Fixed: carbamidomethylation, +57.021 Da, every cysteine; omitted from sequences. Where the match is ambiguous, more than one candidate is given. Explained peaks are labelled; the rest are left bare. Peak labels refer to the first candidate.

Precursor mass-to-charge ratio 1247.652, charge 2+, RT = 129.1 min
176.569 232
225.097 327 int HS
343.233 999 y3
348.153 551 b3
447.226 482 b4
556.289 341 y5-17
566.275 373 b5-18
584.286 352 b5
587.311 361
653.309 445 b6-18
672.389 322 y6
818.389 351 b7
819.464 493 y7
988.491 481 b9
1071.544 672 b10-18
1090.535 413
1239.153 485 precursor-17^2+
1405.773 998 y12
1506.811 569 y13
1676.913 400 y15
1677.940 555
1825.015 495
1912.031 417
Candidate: PSYVHSFGLTPNYIVFVETPVK [90%]
Mods: none
Molecular formula: C120H176N26O32
Calculated mass: 2493.2944 Da
Share of listed intensity explained: 78%
Residues the ladder does not order: P1-Y3, S6-F7, G8-L9, P11-V15, V17-T19, P20-K22

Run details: The sample material stems from Homo sapiens. The sample: material: retinal pigment epithelium, organelle-enriched fraction; clinical group: no AMD (Minnesota Grading System stage 1). The protein sample was treated with trypsin for digestion. The instrument used was Orbitrap Fusion Lumos.